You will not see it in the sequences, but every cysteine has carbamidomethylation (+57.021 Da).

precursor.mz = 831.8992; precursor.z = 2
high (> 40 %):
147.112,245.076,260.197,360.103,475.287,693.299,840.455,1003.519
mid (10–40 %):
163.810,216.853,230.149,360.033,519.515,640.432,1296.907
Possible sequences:
1) DEDATKYHLDNTLK	very strong, 99%
Precursor mass error: -3.5 ppm | Share of listed intensity explained: 75% | Bond coverage: 7 of 13 | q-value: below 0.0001 | Species: Flavobacterium johnsoniae | Measured neutral mass: 1661.784 Da
Peak annotations:
y1	147.112
y2	260.197
y4	475.287
y7	840.455
y8	1003.519
b2	245.076
b3	360.103
b12-H2O++	693.299
int. TK	230.149

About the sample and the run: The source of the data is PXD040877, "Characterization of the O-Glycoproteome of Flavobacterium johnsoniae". The specimen is from Flavobacterium johnsoniae UW101. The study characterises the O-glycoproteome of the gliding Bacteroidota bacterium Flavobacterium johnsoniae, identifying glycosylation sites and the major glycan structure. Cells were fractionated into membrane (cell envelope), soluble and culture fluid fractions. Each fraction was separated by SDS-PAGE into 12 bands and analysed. Sample conditions: strain: UW101; extract: SDS-PAGE gel bands, trypsin digest. Protein cleavage by trypsin. The data come from Orbitrap Fusion Lumos.